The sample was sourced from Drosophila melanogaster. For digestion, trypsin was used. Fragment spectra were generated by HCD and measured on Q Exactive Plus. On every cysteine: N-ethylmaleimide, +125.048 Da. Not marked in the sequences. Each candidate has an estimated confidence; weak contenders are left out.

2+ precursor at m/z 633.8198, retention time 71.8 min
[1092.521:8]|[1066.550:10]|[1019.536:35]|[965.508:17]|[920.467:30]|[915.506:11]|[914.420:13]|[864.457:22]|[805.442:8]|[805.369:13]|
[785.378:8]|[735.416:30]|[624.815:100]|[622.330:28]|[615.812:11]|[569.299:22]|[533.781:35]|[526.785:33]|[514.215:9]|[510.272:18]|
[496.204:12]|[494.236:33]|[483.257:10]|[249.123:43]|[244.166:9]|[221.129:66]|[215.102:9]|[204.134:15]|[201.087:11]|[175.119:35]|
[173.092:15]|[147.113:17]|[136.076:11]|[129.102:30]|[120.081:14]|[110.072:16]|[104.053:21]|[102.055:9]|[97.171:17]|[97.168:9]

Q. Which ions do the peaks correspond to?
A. 175.119: y1 +R, 494.236: y4 +GFD, 622.330: y5 +K, 735.416: y6 +L, 864.457: y7 +E, 965.508: y8 +T, 483.257: y8^2, 1066.550: y9 +T, 533.781: y9^2, 569.299: y10^2 +A, 201.087: b2 +EA, 1092.521: b10, 514.215: b5-H2O, 102.055: a1, 173.092: a2, 624.815: precursor-H2O^2, 120.081: imm. F

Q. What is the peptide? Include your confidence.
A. EATTELKGFDR, 99%

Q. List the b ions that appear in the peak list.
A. b2 and b10.

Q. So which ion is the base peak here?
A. The signal at m/z 624.815 corresponds to precursor-H2O^2, namely the whole peptide after loss of water.

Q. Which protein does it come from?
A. Protein disulfide-isomerase (Q9TWZ1), residues 470 to 480 (other genes whose proteins hold it: 1).

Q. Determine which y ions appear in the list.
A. y1, y4, y5, y6, y7, y8, y9 and y10.